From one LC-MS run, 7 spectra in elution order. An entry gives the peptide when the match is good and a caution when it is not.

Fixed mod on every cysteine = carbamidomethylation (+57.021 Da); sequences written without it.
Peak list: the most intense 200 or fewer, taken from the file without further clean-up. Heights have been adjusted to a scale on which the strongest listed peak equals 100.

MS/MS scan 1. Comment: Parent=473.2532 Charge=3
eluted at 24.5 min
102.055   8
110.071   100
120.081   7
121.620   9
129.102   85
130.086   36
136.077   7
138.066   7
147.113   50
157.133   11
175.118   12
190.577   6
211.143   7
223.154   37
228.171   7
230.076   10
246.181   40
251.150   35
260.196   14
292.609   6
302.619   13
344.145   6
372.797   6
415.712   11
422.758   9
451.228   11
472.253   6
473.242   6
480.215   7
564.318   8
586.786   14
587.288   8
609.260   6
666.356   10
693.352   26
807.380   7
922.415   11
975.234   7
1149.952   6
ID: HLAEIEHLNDVK
Estimated probability: 0.99
Modified residues: none
Precursor mass error: +1.2 ppm
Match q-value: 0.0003
Order not fixed by the main ion series: H1-L2, A3-E4, L8-D10
Labelled peaks:
102.055  immonium E
110.071  immonium H
129.102  y1-18
130.086  y1-17
147.113  y1
223.154  a2
228.171  y2-18
230.076  int. ND
246.181  y2
251.150  b2
415.712  b7^2
451.228  b4
564.318  b5
586.786  b10^2
587.288  b10^2 13C
693.352  b6

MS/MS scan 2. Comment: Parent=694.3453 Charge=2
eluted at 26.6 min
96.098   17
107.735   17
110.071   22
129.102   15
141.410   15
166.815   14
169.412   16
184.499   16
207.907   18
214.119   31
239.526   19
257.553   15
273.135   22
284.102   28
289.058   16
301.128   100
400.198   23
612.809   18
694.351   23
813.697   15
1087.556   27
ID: YHVDVQEEQLK
Estimated probability: 0.90
Modified residues: none
Precursor mass error: -1.4 ppm
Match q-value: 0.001
Order not fixed by the main ion series: D4-K11
Labelled peaks:
110.071  immonium H
129.102  y1-18
273.135  a2
301.128  b2
400.198  b3
612.809  y10^2
694.351  prec^2
1087.556  y9

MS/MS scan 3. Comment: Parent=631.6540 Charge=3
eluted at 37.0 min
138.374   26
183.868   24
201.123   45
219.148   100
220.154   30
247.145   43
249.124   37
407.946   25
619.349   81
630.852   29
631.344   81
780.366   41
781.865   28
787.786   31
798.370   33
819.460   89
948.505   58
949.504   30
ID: STGHGASSLFESLTSQKR
Estimated probability: 0.60
Labelled peaks:
201.123  int. SL
619.349  y5
780.366  b9-18
798.370  b9
819.460  y7
948.505  y8
949.504  y8 13C

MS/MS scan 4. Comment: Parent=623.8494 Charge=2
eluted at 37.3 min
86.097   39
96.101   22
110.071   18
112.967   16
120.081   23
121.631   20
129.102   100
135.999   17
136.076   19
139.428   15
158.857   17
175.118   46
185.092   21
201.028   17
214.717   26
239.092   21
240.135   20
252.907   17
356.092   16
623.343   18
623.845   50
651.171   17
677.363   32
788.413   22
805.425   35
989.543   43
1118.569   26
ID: KEALQALGFGGR
Estimated probability: 0.90
Modified residues: none
Precursor mass error: +1.0 ppm
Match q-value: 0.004
Order not fixed by the main ion series: K1-E2, A3-L4, A6-G11
Labelled peaks:
86.097  immonium L/I
120.081  immonium F
175.118  y1
240.135  b2-18
623.845  prec^2
677.363  y7
788.413  y8-17
805.425  y8
989.543  y10

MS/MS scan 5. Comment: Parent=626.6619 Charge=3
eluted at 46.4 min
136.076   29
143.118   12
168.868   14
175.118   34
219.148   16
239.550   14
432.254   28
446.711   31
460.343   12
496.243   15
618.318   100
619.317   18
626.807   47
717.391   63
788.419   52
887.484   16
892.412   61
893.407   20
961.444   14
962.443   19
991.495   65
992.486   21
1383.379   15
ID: VPGHETVGDVVAVGEGVTR
Estimated probability: 0.90
Modified residues: none
Precursor mass error: -0.2 ppm
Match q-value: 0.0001
Order not fixed by the main ion series: V1-D9, G14-E15, G16-T18
Labelled peaks:
175.118  y1
432.254  y4
446.711  b9^2
496.243  b10^2
618.318  y6
619.317  y6 13C
717.391  y7
788.419  y8
887.484  y9
892.412  b9

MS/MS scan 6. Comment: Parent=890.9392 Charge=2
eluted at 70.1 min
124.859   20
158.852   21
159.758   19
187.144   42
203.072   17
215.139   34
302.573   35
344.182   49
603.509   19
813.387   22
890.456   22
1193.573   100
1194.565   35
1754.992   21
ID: TIEMLPDDQIESYVK
Estimated probability: 0.60
Labelled peaks:
187.144  a2
215.139  b2
344.182  b3
1193.573  y10

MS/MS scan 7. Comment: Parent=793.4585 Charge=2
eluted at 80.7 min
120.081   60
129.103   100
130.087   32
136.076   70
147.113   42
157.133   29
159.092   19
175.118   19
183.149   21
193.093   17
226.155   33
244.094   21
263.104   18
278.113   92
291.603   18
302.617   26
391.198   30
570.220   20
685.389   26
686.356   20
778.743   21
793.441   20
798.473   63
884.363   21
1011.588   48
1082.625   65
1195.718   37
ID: YNIIANVIAPIAASR
Estimated probability: 0.99
Modified residues: none
Precursor mass error: +2.3 ppm
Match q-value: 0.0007
Order not fixed by the main ion series: Y1-N2, N6-V7, A9-S14
Labelled peaks:
136.076  immonium Y
175.118  y1
278.113  b2
391.198  b3
685.389  y7
798.473  y8
1011.588  y10
1082.625  y11
1195.718  y12

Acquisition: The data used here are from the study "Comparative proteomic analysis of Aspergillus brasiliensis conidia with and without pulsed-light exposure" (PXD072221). Species sampled: Aspergillus brasiliensis CBS 101740. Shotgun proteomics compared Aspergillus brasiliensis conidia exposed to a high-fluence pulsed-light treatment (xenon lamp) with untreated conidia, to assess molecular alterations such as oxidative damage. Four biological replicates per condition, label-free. Sample details: strain: CBS 101740; material: conidia; treatment: pulsed light; dose: 1.24 J/cm2. Proteolysis was carried out with trypsin. Which instrument? Q Exactive HF.